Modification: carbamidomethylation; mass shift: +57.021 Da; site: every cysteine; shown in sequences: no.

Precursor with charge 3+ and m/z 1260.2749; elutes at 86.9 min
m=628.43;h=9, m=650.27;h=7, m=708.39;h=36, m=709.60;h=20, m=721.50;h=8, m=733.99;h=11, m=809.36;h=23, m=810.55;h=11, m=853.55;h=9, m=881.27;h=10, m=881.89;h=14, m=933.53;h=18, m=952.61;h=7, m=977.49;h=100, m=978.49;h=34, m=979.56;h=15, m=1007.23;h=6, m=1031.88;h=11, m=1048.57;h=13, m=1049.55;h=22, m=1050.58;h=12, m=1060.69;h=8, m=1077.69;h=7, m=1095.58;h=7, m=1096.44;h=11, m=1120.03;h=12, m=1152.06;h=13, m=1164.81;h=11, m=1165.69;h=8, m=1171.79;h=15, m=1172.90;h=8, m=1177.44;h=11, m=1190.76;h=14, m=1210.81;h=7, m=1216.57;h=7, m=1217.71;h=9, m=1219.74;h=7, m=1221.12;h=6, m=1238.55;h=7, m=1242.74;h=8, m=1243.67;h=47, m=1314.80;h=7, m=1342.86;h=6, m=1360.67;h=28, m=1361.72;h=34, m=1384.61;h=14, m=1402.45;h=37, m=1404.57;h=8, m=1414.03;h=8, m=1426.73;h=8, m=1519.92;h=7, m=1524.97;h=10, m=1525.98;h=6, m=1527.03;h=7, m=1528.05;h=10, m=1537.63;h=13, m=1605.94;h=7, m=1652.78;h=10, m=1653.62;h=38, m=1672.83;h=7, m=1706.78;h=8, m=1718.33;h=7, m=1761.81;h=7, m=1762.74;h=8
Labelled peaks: {"y5": 708.39, "y6 +T": 809.36, "y8 +PA": 977.49, "y9 +A": 1048.57, "y13": 1360.67, "y17": 1761.81, "y17^2+": 881.89, "y22^2+": 1177.44, "y26^2+": 1414.03, "y31^2+": 1652.78, "b9": 952.61, "b14": 1524.97, "b10-H2O": 1049.55, "b20-H2O^2+": 1077.69, "y6 isotope": 810.55, "y8 isotope": 978.49, "b10-H2O isotope": 1050.58, "b14 isotope": 1525.98, "y17 isotope": 1762.74}
Peptide candidates:
- IDVFPGPIIDKETVENSYGPSCPSGAAPATPCYLR, 0.90
Molecular formula: C167H256N42O54S2
Explained intensity: 40%
Cleavages seen: 10 of 34
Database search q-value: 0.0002
Protein's organism: Myxococcus xanthus
Neutral mass: 3777.803 Da
Stretches of unproven order: I1-F4, P5-I9, D10-T13, E15-Y18, G19-C22, P23-A26, P28-A29, P31-R35

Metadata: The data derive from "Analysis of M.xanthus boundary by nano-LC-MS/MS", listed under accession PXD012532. Material from Myxococcus xanthus DK 1622 was analysed. The digestion used trypsin. Peptides were fragmented with CID and the spectra were recorded on LTQ Orbitrap Velos. Fragment m/z values are accurate only to about 0.5.